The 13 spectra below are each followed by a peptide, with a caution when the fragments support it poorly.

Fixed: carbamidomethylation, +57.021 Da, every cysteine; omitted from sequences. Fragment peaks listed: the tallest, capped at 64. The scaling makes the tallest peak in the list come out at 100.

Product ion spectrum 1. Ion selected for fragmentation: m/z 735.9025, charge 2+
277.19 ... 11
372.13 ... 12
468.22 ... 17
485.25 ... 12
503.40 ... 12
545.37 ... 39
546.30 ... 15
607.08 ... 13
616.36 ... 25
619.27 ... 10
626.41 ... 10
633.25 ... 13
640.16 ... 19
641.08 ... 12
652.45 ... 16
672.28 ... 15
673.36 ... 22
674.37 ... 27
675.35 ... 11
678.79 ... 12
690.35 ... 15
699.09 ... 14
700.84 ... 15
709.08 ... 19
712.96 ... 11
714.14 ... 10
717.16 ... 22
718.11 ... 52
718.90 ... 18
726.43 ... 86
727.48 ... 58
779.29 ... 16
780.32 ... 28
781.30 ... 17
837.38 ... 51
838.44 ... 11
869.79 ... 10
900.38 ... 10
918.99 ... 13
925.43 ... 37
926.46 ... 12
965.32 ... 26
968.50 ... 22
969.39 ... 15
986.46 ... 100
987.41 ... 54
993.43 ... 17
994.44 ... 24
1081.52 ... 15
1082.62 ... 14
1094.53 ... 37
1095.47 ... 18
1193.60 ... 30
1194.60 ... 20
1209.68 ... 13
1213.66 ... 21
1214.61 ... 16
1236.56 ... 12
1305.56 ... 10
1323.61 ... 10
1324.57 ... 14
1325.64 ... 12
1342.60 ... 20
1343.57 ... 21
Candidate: KENLPCILIQDK
Confidence: secure
Alternatives: nothing close
Mods: only the fixed ones; Chemical formula: C64H111N17O20S; Theoretical neutral mass: 1469.7912 Da; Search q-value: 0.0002
Peak assignments:
y4: 503.40
y5: 616.36
y8: 986.46
y10: 1213.66
y11: 1342.60
b3: 372.13
b4: 485.25
b8: 968.50
b9: 1081.52
b10: 1209.68
b4-NH3: 468.22
b7-H2O: 837.38
prec-H2O 2+: 726.43
b8 M+1: 969.39
y8 M+1: 987.41
y10 M+1: 1214.61
y11 M+1: 1343.57

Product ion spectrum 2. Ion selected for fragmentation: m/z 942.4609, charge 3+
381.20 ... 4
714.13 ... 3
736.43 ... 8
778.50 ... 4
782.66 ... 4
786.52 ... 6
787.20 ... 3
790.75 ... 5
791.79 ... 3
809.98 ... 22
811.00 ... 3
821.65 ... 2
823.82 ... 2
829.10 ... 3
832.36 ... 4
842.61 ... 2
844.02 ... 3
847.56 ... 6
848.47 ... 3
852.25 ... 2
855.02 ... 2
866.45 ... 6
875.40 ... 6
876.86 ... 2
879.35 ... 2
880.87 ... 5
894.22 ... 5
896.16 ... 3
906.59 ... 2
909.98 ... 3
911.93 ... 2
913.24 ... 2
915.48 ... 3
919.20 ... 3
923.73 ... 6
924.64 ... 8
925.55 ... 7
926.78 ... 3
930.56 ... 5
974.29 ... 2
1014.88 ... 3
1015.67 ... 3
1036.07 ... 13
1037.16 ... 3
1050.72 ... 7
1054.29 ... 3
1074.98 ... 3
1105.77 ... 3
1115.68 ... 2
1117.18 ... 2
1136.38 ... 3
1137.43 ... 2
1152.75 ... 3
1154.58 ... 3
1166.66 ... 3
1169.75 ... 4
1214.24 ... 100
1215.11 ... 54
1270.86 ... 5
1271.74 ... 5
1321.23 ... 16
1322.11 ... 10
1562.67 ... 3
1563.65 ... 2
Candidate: ALTLPTEAEIMDLM[+15.9949]EVADPDAVHTAR
Confidence: favoured
Alternatives: ALTLPTEAEIM[+15.9949]DLMEVADPDAVHTAR [outside chance]
Peak assignments under the best match:
y8: 866.45
y18 2+: 1014.88
y19 2+: 1050.72
y22 2+: 1214.24
y22 3+: 809.98
y23 2+: 1270.86
y24 2+: 1321.23
b4-H2O: 381.20

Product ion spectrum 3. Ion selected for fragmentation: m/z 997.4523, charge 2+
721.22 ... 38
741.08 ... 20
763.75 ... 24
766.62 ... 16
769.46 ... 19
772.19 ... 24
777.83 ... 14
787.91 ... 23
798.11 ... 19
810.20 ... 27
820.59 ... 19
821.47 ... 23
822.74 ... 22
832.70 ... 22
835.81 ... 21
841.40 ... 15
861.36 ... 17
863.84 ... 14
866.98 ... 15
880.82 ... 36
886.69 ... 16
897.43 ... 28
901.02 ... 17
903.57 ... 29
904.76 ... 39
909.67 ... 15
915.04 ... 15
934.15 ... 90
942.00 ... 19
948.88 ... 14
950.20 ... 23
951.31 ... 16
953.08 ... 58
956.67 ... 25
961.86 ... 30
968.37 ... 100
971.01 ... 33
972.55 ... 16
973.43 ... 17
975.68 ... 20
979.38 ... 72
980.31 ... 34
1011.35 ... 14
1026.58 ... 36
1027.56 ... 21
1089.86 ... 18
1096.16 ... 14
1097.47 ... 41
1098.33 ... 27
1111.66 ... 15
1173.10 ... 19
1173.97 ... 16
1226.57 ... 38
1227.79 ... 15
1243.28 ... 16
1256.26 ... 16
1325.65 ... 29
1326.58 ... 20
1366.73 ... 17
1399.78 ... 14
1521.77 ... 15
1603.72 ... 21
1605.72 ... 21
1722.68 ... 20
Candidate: YNLFMVEEPNSEGPDPR
Confidence: probable
Alternatives: nothing close
Mods: none; Chemical formula: C87H128N22O30S; Theoretical neutral mass: 1992.8887 Da; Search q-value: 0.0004
Peak assignments:
y9: 968.37
y10: 1097.47
y11: 1226.57
y12: 1325.65
y14: 1603.72
b7: 897.43
b8: 1026.58
b15: 1722.68
b8 M+1: 1027.56
y10 M+1: 1098.33
y12 M+1: 1326.58

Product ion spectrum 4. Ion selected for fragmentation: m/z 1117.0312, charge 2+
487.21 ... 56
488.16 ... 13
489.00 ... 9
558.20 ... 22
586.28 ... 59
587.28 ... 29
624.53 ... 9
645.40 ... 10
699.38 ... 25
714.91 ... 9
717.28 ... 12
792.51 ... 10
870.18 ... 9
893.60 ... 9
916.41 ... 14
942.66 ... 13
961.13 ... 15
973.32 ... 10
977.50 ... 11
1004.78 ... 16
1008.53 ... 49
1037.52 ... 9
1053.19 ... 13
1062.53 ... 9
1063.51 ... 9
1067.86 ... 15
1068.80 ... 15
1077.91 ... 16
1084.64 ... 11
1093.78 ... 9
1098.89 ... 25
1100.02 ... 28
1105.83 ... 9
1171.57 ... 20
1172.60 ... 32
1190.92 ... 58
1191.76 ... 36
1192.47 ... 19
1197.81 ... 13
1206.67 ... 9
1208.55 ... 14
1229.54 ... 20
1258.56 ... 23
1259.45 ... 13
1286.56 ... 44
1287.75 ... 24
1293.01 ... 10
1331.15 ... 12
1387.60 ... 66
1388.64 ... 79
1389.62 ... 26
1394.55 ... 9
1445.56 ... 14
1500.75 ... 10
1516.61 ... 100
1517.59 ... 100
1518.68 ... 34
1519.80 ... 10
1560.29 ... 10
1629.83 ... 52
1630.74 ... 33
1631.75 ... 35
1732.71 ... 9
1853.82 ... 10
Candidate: EPYDVIETDYDTFALVSGAK
Confidence: probable
Alternatives: nothing close
Mods: none; Chemical formula: C101H149N21O36; Theoretical neutral mass: 2232.0474 Da; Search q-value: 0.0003
Peak assignments:
y7: 645.40
y8: 792.51
y9: 893.60
y10: 1008.53
y11: 1171.57
y12: 1286.56
y13: 1387.60
y14: 1516.61
y15: 1629.83
b6: 717.28
b9: 1062.53
b4-H2O: 487.21
b6-H2O: 699.38
b16-H2O: 1853.82
y11 2+ or b5-H2O: 586.28
b4-H2O M+1: 488.16
y12 M+1: 1287.75
y14 M+1: 1517.59
y15 M+1: 1630.74

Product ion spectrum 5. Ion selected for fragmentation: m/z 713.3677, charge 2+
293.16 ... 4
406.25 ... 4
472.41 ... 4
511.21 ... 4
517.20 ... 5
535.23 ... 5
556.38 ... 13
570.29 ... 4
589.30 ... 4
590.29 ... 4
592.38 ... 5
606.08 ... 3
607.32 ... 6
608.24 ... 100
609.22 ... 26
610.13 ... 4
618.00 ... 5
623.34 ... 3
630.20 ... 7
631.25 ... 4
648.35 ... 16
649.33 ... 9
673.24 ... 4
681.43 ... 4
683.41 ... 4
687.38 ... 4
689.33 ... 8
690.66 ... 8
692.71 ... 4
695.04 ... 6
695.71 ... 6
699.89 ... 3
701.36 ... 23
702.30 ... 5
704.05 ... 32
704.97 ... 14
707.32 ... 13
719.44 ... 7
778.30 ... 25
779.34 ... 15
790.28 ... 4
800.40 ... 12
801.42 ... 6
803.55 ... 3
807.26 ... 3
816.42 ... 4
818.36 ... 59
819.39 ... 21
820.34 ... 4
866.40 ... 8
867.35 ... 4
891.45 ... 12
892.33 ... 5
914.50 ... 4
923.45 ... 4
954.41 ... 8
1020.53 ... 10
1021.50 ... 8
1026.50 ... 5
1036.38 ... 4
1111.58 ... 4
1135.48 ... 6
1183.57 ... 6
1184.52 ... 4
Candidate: ELYELAVPGYSGK
Confidence: secure
Alternatives: nothing close
Mods: none; Chemical formula: C66H100N14O21; Theoretical neutral mass: 1424.7187 Da; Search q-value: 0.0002
Peak assignments:
y5: 511.21
y6: 608.24
y7: 707.32
y8: 778.30
y9: 891.45
y10: 1020.53
y11: 1183.57
y11 2+: 592.38
b3: 406.25
b4: 535.23
b5: 648.35
b6: 719.44
b7: 818.36
b10: 1135.48
y6-H2O: 590.29
y7-H2O: 689.33
b4-H2O: 517.20
b5-H2O: 630.20
b6-H2O: 701.36
b7-H2O: 800.40
b9-H2O: 954.41
prec-H2O 2+: 704.05
y6 M+1: 609.22
b5-H2O M+1: 631.25
b5 M+1: 649.33
b6-H2O M+1: 702.30
y8 M+1: 779.34
b7-H2O M+1: 801.42
b7 M+1: 819.39
y9 M+1: 892.33
y10 M+1: 1021.50
y11 M+1: 1184.52

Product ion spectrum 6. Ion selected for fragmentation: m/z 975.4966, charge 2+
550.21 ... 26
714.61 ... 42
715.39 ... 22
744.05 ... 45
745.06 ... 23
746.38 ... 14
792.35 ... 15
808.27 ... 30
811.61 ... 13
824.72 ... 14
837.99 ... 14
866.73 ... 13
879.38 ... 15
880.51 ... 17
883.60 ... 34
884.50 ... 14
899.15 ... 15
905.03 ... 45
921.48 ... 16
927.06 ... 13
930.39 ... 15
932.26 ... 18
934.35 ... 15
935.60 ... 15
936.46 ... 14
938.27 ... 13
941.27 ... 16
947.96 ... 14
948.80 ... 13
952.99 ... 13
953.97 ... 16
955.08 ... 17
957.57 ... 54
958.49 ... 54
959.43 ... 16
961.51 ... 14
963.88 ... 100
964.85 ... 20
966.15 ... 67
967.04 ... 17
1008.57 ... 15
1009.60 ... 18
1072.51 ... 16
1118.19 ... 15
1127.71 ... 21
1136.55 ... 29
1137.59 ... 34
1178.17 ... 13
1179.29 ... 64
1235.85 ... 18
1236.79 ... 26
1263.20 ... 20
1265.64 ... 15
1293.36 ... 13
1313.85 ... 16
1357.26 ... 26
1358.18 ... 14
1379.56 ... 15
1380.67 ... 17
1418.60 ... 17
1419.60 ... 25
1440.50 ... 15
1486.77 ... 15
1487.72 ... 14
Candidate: AISGLENEGAESYILDLR
Confidence: probable
Alternatives: nothing close
Mods: none; Chemical formula: C84H136N22O31; Theoretical neutral mass: 1948.9742 Da; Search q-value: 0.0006
Peak assignments:
y6: 792.35
y7: 879.38
y8: 1008.57
y10: 1136.55
y11: 1265.64
y12: 1379.56
y14 2+: 811.61
y16 2+: 883.60
prec-H2O 2+: 966.15

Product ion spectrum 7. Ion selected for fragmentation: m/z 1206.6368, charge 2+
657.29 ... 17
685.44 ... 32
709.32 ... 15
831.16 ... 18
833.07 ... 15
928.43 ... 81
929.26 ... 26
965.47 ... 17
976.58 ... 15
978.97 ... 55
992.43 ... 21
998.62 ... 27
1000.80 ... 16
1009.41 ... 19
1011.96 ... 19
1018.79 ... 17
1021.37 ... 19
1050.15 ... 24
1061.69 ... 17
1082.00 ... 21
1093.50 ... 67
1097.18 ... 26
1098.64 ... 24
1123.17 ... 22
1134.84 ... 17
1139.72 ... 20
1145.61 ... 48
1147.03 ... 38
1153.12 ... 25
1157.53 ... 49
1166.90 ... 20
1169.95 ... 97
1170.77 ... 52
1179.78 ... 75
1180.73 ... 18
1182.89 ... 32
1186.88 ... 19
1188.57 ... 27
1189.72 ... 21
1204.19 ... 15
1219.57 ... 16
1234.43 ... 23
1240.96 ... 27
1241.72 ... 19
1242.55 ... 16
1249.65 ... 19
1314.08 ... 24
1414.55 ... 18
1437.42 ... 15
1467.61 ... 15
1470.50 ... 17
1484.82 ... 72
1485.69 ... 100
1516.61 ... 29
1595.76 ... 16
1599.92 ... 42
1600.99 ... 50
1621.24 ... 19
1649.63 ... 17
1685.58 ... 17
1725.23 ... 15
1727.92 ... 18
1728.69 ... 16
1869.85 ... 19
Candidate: LIGSGDAAQDPELFTTSPALAIPK
Confidence: probable
Alternatives: nothing close
Mods: none; Chemical formula: C108H174N26O36; Theoretical neutral mass: 2411.2584 Da; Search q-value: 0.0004
Peak assignments:
y10: 998.62
y11: 1145.61
y14: 1484.82
y15: 1599.92
y16: 1727.92
y22 2+: 1093.50
b8: 685.44
b10: 928.43
b14: 1414.55
b13-H2O: 1249.65
a8: 657.29
b10 M+1: 929.26
y15 M+1: 1600.99

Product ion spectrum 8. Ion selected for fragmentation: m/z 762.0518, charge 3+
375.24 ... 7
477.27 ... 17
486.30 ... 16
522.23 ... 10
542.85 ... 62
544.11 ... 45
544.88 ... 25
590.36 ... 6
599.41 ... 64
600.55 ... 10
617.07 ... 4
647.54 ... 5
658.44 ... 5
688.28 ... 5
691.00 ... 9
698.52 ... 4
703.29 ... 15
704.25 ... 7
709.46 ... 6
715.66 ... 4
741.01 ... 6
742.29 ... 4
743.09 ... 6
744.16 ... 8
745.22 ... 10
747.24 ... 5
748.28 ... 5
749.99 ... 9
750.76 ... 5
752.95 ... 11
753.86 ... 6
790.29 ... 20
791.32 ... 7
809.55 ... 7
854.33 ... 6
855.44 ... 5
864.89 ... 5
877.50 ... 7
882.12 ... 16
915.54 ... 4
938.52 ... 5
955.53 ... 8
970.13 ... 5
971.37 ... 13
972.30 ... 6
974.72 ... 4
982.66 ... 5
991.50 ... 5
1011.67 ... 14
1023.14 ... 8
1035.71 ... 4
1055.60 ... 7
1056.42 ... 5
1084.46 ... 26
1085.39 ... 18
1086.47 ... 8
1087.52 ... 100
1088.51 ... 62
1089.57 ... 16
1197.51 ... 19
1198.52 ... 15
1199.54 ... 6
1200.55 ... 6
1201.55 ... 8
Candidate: HGSDEAMGSVLIPLNQLFAER
Confidence: probable
Alternatives: nothing close
Mods: none; Chemical formula: C99H158N28O32S; Theoretical neutral mass: 2283.1318 Da; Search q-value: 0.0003
Peak assignments:
y3: 375.24
y4: 522.23
y7: 877.50
y9: 1087.52
y9 2+: 544.11
b10: 971.37
b10 2+: 486.30
b11: 1084.46
b11 2+: 542.85
b12: 1197.51
b12 2+: 599.41
b17 2+: 882.12
b18 2+: 955.53
b20 2+: 1055.60
b9-H2O: 854.33
b10-H2O 2+: 477.27
b10 M+1: 972.30
b11 M+1: 1085.39
y9 M+1: 1088.51
b12 M+1: 1198.52

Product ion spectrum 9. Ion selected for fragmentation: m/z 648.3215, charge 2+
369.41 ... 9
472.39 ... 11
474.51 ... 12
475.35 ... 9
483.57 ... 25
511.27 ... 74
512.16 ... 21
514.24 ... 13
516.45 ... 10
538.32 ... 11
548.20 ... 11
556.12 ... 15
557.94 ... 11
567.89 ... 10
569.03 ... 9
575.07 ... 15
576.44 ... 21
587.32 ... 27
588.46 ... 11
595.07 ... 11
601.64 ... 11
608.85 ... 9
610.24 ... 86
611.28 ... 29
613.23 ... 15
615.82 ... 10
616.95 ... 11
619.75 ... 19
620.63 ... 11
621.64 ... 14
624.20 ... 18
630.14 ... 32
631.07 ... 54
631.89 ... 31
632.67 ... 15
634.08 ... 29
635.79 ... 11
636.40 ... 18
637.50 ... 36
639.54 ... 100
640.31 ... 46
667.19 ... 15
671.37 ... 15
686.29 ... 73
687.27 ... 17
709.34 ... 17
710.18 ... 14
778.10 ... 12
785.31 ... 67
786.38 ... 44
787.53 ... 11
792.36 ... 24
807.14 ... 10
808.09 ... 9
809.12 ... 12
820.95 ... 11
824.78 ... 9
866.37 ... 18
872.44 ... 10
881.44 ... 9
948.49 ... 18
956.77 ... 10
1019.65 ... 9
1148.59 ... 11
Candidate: LDDATAVVSYIE
Confidence: secure
Alternatives: nothing close
Mods: none; Chemical formula: C57H90N12O22; Theoretical neutral mass: 1294.6293 Da; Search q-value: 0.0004
Peak assignments:
y4: 511.27
y5: 610.24
y6: 709.34
y8: 881.44
b6: 587.32
b7: 686.29
b8: 785.31
b9: 872.44
b11: 1148.59
prec-H2O 2+: 639.54
y4 M+1: 512.16
b6 M+1: 588.46
y5 M+1: 611.28
b7 M+1: 687.27
b8 M+1: 786.38

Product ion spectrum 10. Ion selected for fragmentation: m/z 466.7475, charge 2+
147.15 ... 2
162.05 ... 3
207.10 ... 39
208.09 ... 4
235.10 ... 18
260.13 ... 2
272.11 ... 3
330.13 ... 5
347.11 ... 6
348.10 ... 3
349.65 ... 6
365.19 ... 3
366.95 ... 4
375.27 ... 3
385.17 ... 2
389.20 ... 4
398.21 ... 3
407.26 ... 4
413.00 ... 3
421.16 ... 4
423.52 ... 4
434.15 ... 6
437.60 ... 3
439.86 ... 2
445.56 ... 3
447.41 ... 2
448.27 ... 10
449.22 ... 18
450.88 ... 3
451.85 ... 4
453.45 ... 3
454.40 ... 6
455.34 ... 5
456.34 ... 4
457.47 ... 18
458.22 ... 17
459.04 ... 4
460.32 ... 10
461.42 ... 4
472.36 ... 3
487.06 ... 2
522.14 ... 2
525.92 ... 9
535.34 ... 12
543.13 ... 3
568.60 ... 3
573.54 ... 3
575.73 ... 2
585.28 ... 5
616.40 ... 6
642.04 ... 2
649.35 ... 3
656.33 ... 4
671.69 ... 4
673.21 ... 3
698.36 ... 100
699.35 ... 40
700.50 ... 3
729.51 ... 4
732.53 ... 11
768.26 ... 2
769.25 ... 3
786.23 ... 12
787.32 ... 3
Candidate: SFYQFLK
Confidence: secure
Alternatives: nothing close
Mods: none; Chemical formula: C47H65N9O11; Theoretical neutral mass: 931.4804 Da; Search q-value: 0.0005
Peak assignments:
y1: 147.15
y2: 260.13
y3: 407.26
y4: 535.34
y5: 698.36
b2: 235.10
b3: 398.21
b5: 673.21
b6: 786.23
y3-H2O: 389.20
b5-NH3: 656.33
b6-H2O: 768.26
a2: 207.10
y5 M+1: 699.35
b6 M+1: 787.32

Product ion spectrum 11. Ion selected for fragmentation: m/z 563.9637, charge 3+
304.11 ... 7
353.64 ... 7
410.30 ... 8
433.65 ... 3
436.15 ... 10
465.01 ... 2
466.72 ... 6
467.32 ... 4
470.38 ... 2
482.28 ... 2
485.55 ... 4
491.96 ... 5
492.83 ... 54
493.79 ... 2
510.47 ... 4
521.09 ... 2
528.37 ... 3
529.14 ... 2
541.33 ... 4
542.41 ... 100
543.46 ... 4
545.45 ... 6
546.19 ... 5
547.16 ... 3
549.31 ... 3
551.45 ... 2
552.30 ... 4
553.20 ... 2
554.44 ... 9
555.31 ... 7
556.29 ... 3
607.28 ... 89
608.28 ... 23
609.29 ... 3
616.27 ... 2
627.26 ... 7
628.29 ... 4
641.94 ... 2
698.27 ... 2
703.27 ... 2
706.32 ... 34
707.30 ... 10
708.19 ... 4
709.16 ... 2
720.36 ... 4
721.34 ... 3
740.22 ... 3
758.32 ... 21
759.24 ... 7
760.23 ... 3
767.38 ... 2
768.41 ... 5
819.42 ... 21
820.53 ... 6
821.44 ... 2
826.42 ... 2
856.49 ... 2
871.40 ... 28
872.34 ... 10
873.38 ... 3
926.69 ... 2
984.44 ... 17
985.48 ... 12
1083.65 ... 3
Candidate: SPEEALMILVPEAYK
Confidence: probable
Alternatives: nothing close
Mods: none; Chemical formula: C77H124N16O24S; Theoretical neutral mass: 1688.8695 Da; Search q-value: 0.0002
Peak assignments:
y5: 607.28
y6: 706.32
y7: 819.42
y7 2+: 410.30
y8 2+: 466.72
b6: 627.26
b7: 758.32
b8: 871.40
b8 2+: 436.15
b9: 984.44
b9 2+: 492.83
b10: 1083.65
b10 2+: 542.41
y5 M+1: 608.28
b6 M+1: 628.29
y6 M+1: 707.30
b7 M+1: 759.24
y7 M+1: 820.53
b8 M+1: 872.34
b9 M+1: 985.48

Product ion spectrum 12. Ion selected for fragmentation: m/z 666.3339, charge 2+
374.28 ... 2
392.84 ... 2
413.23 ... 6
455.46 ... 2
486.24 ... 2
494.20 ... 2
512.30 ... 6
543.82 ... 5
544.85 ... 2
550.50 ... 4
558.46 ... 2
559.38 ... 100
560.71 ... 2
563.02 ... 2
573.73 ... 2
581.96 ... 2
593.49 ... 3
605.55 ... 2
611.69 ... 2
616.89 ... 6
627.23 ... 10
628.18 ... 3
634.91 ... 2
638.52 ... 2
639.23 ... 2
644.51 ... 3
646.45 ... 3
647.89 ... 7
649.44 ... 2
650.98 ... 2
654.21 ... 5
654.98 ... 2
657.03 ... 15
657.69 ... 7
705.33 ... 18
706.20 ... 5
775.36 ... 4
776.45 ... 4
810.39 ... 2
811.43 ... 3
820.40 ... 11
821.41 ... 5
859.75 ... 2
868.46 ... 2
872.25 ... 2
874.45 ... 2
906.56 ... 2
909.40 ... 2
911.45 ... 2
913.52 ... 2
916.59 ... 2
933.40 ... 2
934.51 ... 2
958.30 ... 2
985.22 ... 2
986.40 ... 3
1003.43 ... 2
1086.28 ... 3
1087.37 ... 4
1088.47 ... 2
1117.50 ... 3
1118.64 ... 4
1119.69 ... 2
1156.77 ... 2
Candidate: VDPSLDPSFAQR
Confidence: secure
Alternatives: nothing close
Mods: none; Chemical formula: C58H90N16O20; Theoretical neutral mass: 1330.6517 Da; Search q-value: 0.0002
Peak assignments:
y6: 705.33
y7: 820.40
y10: 1117.50
y10 2+: 559.38
y11 2+: 616.89
b5: 512.30
b6: 627.23
b8: 811.43
b5-H2O: 494.20
prec-H2O 2+: 657.03
b6 M+1: 628.18
y6 M+1: 706.20
y7 M+1: 821.41

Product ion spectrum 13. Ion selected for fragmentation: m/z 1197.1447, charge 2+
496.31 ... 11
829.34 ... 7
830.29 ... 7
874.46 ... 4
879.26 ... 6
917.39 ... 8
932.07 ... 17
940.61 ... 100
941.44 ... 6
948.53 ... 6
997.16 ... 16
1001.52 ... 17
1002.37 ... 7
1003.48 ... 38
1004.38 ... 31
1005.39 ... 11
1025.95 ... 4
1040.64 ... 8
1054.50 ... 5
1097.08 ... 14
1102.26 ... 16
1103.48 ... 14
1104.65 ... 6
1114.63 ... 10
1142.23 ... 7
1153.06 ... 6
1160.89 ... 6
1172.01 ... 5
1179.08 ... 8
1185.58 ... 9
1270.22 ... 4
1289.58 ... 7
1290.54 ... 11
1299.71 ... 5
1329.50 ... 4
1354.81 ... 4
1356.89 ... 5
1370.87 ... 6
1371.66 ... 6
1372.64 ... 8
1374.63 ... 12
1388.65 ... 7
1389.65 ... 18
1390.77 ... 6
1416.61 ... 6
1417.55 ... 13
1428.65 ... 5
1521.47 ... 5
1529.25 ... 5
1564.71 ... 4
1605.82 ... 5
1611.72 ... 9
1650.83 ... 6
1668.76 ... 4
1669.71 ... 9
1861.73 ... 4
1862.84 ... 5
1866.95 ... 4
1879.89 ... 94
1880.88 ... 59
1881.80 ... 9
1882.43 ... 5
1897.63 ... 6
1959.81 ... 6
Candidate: TVISIPNGPSELAIQEAAWGLAR
Confidence: probable
Alternatives: nothing close
Mods: none; Chemical formula: C107H173N29O33; Theoretical neutral mass: 2392.2751 Da; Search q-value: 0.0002
Peak assignments:
y9: 1001.52
y10: 1114.63
y11: 1185.58
y15: 1611.72
y16: 1668.76
y18: 1879.89
y18 2+: 940.61
y19 2+: 997.16
y20 2+: 1040.64
y21 2+: 1097.08
b9: 879.26
y16-H2O: 1650.83
y18-NH3: 1862.84
b5-H2O: 496.31
b10-H2O: 948.53
b14-H2O: 1374.63
y9 M+1: 1002.37
y18 M+1: 1880.88

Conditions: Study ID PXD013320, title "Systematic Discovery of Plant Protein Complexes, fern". The sample analysed here came from Ceratopteris richardii. The proteins had been digested by trypsin. Instrument | Orbitrap Fusion. Fragment masses are of low resolution, good to about 0.5 m/z.